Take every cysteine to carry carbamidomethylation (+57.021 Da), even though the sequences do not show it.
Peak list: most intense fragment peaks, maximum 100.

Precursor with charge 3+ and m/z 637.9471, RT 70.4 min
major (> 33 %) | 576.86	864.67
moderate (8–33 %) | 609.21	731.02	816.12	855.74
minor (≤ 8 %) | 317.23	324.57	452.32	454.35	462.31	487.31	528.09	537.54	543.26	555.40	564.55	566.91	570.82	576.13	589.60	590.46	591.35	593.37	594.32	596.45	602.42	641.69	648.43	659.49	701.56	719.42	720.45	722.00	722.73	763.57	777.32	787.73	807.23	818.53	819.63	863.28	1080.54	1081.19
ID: SPPGLCN(+0.98)MYQDGHHAAR (moderate, 75%) or SPPGLCNMYQ(+0.98)DGHHAAR (very weak, 20%)
Too few site-determining ions to place the modification firmly.
From protein: Myelin basic protein (MBP, A0ABI0P6E6)
Position in protein: 74-90
Peak annotations under the best match: 648.43 [y6] | 763.57 [y7] | 593.37 [y10++] | 731.02 [y12++] | 787.73 [y13++] | 816.12 [y14++] | 864.67 [y15++] | 576.86 [y15+++] | 609.21 [y16+++] | 452.32 [b5] | 855.74 [y15-H2O++ or y15-NH3++]

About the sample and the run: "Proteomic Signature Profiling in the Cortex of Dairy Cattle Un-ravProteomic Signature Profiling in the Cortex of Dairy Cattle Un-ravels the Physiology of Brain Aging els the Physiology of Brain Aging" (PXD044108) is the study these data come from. The analysed material came from Bos taurus. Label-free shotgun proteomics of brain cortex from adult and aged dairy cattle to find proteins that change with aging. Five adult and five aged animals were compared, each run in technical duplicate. Sample details: material: brain cortex; health: healthy; treatment: adult (7-12 years). Digestion: trypsin. Setup: LTQ Orbitrap, CID. The fragment scans are low resolution (about ±0.5 m/z).